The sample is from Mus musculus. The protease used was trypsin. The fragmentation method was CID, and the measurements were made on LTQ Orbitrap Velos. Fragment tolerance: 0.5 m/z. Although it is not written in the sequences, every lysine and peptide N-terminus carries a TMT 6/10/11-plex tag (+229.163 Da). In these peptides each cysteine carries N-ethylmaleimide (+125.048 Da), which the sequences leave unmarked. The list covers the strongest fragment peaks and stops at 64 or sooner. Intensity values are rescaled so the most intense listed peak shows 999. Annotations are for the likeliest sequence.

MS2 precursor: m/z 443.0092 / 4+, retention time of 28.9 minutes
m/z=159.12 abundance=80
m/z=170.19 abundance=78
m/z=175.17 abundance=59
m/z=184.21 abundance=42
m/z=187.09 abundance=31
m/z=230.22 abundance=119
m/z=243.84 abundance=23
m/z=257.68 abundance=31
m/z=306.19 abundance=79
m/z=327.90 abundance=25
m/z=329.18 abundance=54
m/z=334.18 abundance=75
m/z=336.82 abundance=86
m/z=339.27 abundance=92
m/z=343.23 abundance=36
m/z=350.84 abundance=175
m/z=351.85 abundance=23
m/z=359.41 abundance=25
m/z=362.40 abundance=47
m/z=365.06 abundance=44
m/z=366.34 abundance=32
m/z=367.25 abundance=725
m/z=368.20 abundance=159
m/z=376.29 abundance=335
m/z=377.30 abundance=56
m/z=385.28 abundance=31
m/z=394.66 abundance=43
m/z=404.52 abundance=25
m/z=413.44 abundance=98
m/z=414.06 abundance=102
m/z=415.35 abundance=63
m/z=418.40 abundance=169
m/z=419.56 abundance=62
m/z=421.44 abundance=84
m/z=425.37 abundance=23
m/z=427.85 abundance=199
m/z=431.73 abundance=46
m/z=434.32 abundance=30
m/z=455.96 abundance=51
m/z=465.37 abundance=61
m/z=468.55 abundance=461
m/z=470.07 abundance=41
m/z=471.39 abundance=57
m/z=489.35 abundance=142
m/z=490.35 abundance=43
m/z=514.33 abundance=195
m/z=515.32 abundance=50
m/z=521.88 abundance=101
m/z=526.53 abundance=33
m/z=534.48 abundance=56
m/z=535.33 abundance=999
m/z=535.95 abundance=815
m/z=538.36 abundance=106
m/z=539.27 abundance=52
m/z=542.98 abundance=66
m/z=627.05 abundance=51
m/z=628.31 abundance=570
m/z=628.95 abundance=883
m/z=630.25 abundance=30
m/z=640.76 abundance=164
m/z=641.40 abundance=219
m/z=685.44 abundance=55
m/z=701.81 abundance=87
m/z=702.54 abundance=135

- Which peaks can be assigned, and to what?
  159.12 -> immonium W | 339.27 -> a1 | 350.84 -> b3++ | 367.25 -> b1 | 368.20 -> b1 13C | 376.29 -> y1 | 377.30 -> y1 13C | 421.44 -> y5++ | 427.85 -> b7+++ | 468.55 -> y8+++ | 489.35 -> y2 | 490.35 -> y2 13C | 514.33 -> b2 | 515.32 -> b2 13C | 535.33 -> y6++ | 628.31 -> y7++ | 640.76 -> b7++ | 685.44 -> y4 | 701.81 -> y8++

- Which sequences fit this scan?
  HFWCRPVIK (very high)

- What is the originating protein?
  Large ribosomal subunit protein mL37 (Mrpl37, Q921S7), residues 385 to 393.

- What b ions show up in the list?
  b1, b2, b3 and b7.

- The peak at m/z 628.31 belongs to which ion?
  Peak at m/z 628.31, assigned y7++: the last 7 residues (WCRPVIK), charge 2+.